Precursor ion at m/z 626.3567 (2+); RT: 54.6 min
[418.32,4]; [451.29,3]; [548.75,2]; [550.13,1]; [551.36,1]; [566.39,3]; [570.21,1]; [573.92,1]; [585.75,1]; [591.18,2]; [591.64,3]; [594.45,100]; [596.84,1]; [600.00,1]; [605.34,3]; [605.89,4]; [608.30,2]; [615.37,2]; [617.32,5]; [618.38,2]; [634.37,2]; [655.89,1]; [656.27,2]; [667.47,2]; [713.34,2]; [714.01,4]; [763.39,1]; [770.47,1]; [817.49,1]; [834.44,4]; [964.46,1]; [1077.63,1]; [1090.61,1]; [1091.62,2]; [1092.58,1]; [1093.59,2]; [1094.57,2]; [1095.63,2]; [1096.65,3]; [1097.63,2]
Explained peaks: 834.44 [y8]
Putative peptide: [+304.2071]-IAEGAAM[+15.9949]IR
How sure: high, 90%
Other possibilities: none close
Modified residues: a TMTpro tag on the N-terminus and oxidation on M7; Elemental formula: C47[13C]7H95N13[15N]2O16S; Mass error: +0.9 ppm; Share of listed intensity explained: 2%; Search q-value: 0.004; Precursor neutral mass: 1250.699 Da; Order taken from the database: A2-R9

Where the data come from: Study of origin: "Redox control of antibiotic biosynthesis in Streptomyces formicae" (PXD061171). The sample is from Streptomyces formicae. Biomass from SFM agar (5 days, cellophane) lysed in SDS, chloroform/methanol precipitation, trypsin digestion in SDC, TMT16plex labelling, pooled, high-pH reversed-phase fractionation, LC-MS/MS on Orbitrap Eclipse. Sample conditions: material: whole-cell biomass; medium: SFM agar; time: 5 days growth. The proteins were cleaved with trypsin. These are CID spectra acquired on Orbitrap Eclipse. Fragment m/z values are accurate only to about 0.5.